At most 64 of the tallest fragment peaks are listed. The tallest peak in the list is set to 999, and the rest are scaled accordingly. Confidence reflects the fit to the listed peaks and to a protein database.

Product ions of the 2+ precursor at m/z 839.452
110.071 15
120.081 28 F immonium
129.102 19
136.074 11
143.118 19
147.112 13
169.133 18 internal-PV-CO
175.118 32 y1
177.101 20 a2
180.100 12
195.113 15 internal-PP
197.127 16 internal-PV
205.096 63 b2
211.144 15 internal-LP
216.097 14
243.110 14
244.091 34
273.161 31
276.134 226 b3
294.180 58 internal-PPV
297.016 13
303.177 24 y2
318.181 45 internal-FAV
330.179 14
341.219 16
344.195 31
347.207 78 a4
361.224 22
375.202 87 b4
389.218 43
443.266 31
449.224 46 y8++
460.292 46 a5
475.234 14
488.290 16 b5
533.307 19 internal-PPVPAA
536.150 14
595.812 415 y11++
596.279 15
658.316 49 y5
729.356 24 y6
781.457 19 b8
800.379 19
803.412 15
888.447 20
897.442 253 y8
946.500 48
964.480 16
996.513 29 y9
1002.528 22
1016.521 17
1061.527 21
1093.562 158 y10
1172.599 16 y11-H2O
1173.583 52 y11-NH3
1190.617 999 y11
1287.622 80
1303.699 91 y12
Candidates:
- GFAVLPPVPAAPEEQR | confident
Modified residues: none
Chemical formula: C77H120N20O22
Share of listed intensity explained: 82%
Backbone bonds with an ion: 11 of 15
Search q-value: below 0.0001
Source protein: Tyrosine kinase-like (TKL) protein (TGME49_301270, A0A125YK18)
Location: 1320-1335
Protein's organism: Toxoplasma gondii

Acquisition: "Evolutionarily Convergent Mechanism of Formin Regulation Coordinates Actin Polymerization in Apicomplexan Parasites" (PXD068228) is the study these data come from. The sample was obtained from Toxoplasma gondii ME49. Experimental condition: strain: ME49; extract: in-gel tryptic digest. The proteins were cleaved with trypsin. Source instrument: Orbitrap Eclipse.